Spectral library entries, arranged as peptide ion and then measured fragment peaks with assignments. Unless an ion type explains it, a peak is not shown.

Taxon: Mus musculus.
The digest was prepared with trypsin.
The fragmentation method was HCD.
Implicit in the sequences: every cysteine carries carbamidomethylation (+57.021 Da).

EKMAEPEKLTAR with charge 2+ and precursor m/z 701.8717
102.055(17)[a1]  104.053(17)[imm M]
175.090(19)[internal MA-CO]  175.119(101)[y1]
203.085(51)[internal MA]  227.102(14)[internal EP]
240.134(434)[b2-H2O]  246.156(20)[y2]
258.145(113)[b2]  332.127(67)[internal MAE]
347.203(40)[y3]  371.175(99)[b3-H2O]
389.185(203)[b3]  407.742(74)[y7++]
442.212(50)[b4-H2O]  460.223(89)[b4]
460.287(64)[y4]  463.258(33)[y8-H2O++]
507.783(26)[y9++]  571.255(78)[b5-H2O]
573.303(226)[y10++]  588.382(96)[y5]
589.266(86)[b5]  637.351(106)[y11++]
692.866(281)[precursor-H2O++]  717.427(28)[y6]
797.455(41)[y7-NH3]  814.478(1000)[y7]
925.513(30)[y8-H2O]  943.522(222)[y8]
1014.558(363)[y9]  1145.598(315)[y10]
Probability: 99%

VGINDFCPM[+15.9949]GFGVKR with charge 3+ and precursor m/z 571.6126
120.081(565)[imm F]  129.102(116)[a2]
133.043(306)[imm C(cam)]  157.097(346)[b2]
175.119(280)[y1]  303.214(88)[y2]
343.161(447)[internal IND]  377.146(406)[internal NDF]
384.223(59)[b4]  422.246(289)[y8-CH4SO++]
423.136(59)[internal DFC]  454.243(572)[y8++]
459.303(258)[y4]  502.262(120)[y9-CH4SO++]
534.259(346)[y9++]  606.373(66)[y5]
633.305(72)[y11-CH4SO++]  663.394(444)[y6]
665.308(95)[y11++]  690.330(188)[y12-CH4SO++]
713.817(65)[y12-NH3++]  714.317(76)[y12-NH3++ M+1]
722.327(256)[y12++]  746.430(64)[y7-CH4SO]
807.387(64)[y14++]  843.481(1000)[y8-CH4SO]
907.480(965)[y8]  1003.512(267)[y9-CH4SO]
1067.509(297)[y9]
Probability: 99%